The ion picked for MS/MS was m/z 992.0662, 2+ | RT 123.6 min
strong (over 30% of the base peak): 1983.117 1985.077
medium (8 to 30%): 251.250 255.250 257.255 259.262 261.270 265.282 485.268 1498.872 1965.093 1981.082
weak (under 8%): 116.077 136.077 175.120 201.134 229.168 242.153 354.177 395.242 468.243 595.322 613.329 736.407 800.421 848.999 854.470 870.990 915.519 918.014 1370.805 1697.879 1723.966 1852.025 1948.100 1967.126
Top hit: [TMTpro]-LRPEDITQIQPQQL - 90%
Modified residues: a TMTpro tag on the N-terminus; Molecular formula: C81[13C]7H148N22[15N]2O27; Calculated mass: 1982.1121 Da; Precursor error: +2.9 ppm; Explained intensity: 51%; Bond coverage: 6 of 13; From protein: Integrin beta (Itgb1, G3HZ55); Position in protein: 106-119; Species: Cricetulus griseus; Observed mass: 1982.118 Da
Ions assigned: 485.268 is y4, 613.329 is y5, 854.470 is y7, 915.519 is b5, 1370.805 is b9, 1498.872 is b10, 1723.966 is b12, 1852.025 is b13, 468.243 is y4-17, 918.014 is b13-17^2, 1983.117 is prec

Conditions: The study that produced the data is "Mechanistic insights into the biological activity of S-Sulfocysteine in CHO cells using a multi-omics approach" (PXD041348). The sample material stems from Cricetulus griseus. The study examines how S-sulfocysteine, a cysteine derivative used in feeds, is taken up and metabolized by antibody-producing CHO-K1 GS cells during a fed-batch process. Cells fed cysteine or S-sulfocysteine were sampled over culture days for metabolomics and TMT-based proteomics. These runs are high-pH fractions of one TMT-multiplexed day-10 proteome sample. Sample conditions: run type: fraction series; strain: CHO-K1 GS; material: cells; extract: tryptic peptides, high pH reversed-phase fraction; fraction: fraction 3. The proteins were cleaved with trypsin. Acquisition instrument: timsTOF Pro.